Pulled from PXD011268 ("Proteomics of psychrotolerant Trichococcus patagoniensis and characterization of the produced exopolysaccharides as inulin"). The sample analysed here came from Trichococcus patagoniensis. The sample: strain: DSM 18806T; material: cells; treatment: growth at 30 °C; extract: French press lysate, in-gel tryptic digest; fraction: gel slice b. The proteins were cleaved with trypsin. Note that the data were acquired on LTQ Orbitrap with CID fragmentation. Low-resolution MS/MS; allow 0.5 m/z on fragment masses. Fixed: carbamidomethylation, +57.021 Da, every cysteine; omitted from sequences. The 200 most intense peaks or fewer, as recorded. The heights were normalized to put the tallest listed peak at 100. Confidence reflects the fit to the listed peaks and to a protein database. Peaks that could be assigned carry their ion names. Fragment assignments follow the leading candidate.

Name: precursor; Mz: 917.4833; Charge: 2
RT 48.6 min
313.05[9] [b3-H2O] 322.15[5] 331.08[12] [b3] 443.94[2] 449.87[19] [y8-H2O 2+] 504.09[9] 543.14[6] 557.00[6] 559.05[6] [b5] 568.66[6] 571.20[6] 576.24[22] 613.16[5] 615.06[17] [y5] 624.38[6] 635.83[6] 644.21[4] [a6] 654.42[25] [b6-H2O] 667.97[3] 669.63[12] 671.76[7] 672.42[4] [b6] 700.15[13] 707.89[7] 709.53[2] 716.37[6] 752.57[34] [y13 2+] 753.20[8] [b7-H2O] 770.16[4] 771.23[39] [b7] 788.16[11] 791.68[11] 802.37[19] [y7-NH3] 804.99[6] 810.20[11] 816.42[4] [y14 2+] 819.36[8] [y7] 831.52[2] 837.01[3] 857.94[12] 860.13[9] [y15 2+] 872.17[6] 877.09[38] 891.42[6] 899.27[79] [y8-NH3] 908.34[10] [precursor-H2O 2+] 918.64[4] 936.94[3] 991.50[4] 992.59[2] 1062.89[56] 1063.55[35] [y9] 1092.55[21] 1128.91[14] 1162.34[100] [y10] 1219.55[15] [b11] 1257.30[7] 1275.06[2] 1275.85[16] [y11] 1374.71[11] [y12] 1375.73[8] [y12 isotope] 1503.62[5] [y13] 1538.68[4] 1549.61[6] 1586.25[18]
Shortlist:
* DSKEVIVFPGFFGYTK | very high
Molecular formula: C89H128N18O24; Explained intensity: 56%; From protein: Aspartokinase (C8U37_105124, A0A2T5IN30)